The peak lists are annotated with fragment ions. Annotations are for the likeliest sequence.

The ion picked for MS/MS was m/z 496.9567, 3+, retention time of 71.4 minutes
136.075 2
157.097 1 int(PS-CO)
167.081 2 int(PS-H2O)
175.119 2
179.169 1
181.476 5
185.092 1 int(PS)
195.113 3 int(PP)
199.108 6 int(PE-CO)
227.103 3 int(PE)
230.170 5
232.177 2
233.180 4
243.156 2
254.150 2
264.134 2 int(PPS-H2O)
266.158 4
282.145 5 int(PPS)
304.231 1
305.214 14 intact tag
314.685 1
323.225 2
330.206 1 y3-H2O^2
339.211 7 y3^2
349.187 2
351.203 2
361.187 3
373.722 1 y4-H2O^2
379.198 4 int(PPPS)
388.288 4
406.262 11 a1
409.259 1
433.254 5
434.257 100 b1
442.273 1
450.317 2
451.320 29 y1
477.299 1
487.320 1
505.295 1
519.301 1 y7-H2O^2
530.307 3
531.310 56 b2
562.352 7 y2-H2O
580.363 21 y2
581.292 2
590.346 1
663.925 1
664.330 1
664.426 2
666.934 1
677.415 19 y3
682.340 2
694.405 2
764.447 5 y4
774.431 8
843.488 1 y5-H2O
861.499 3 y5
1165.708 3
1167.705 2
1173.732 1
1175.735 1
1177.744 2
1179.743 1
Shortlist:
1. (+304.21)-EPPPSPEK(+304.21) [0.99]
Error: +0.1 ppm | Matched intensity: 77% | Bond coverage: 7 of 7 | Observed mass: 1487.848 Da

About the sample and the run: Species in the dataset: Homo sapiens and Mus musculus. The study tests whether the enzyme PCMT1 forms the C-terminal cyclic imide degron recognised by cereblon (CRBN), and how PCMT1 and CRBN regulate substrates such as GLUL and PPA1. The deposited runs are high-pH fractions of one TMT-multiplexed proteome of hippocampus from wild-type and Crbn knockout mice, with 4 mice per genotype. Conditions of this sample: run type: fraction series; material: hippocampus; tmt channels: wild type and Crbn knockout mice (4 each); fraction: 14. The protease here was trypsin. The mass spectrometer used was Orbitrap Eclipse, with HCD as the fragmentation method.